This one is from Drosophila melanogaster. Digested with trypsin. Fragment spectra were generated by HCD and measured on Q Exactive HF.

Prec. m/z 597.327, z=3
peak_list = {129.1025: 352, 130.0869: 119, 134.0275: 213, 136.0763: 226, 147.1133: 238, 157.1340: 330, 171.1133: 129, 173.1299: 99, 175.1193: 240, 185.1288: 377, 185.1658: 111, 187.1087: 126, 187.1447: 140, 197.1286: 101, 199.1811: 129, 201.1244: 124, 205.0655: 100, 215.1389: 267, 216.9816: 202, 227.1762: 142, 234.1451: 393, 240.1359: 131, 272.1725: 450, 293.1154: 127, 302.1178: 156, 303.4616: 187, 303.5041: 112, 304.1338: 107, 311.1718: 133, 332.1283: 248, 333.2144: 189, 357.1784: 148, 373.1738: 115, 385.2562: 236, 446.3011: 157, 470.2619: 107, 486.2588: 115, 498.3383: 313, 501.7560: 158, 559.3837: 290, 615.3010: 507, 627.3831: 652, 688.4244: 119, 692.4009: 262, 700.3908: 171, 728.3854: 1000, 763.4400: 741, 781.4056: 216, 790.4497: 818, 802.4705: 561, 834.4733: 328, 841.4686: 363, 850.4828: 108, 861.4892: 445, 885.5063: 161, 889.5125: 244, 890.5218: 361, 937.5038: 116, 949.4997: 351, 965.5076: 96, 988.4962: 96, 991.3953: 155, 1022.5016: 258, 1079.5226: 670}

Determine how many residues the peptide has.
15 residues.

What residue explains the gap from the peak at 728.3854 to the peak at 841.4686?
The gap equals 113.0832 and corresponds to leucine or isoleucine (L/I), which has a residue mass of 113.0841.

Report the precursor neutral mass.
Evaluating 3 × (m/z − 1.00728) gives 1788.959 Da.

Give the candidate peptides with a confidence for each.
1. KEDIELIM(ox)NELLVSK - high

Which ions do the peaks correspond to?
  728.3854 b6
  802.4705 y7
  615.3010 b5
  234.1451 y2
  841.4686 b7
  129.1025 y1-H2O
  949.4997 y8
  559.3837 y5
  215.1389 y4-NH3++
  147.1133 y1
  333.2144 y3
  700.3908 a6
  885.5063 y8-CH4SO
  446.3011 y4
  357.1784 internal NEL
  240.1359 b2-H2O
  688.4244 y6
  130.0869 y1-NH3
  373.1738 b3
  486.2588 b4
  470.2619 internal NELL
  988.4962 b8

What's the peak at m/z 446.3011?
The identity of the m/z 446.3011 peak is y4: the last 4 residues (LVSK), charge 1+.